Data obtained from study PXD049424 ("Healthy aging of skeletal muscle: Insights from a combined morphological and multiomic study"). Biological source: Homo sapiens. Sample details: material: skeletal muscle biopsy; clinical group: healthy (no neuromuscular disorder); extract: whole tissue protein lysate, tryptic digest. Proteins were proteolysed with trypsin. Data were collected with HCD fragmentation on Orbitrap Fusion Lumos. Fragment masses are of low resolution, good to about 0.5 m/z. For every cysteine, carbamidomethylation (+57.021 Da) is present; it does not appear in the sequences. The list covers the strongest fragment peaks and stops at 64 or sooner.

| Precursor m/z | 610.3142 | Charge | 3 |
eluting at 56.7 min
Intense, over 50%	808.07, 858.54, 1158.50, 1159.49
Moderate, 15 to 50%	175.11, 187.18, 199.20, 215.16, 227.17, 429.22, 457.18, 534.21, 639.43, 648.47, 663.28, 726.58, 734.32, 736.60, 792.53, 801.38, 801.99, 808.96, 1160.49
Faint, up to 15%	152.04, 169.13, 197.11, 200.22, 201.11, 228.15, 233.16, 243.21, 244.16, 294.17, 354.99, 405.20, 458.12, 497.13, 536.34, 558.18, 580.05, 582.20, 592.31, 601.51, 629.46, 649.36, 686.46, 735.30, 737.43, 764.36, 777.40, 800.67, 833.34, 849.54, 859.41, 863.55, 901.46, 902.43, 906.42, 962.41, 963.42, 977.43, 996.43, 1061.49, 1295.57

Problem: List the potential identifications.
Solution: LTYGVHPVEVAEEVMR [0.99]

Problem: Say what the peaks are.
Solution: 175.11 (y1+) | 187.18 (a2+) | 197.11 (b2-H2O+) | 215.16 (b2+) | 405.20 (y3+) | 534.21 (y4+) | 580.05 (y10++) | 639.43 (b12-H2O++ or y11-H2O++) | 648.47 (y11++ or b12++) | 663.28 (y5+) | 726.58 (y13++) | 734.32 (y6+) | 735.30 (y6+ isotope) | 808.07 (y14++) | 833.34 (y7+) | 858.54 (y15++) | 962.41 (y8+) | 963.42 (y8+ isotope) | 996.43 (b9+) | 1061.49 (y9+) | 1158.50 (y10+) | 1159.49 (y10+ isotope) | 1295.57 (y11+ or b12+)

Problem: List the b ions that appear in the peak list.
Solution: b2 and b9.

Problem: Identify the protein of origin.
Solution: Dehydrogenase/reductase SDR family member 7C (DHRS7C, A6NNS2), residues 249 to 264.

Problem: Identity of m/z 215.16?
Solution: m/z 215.16, ion b2+, the first 2 residues (LT), charge 1+.

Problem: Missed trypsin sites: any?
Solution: None were missed.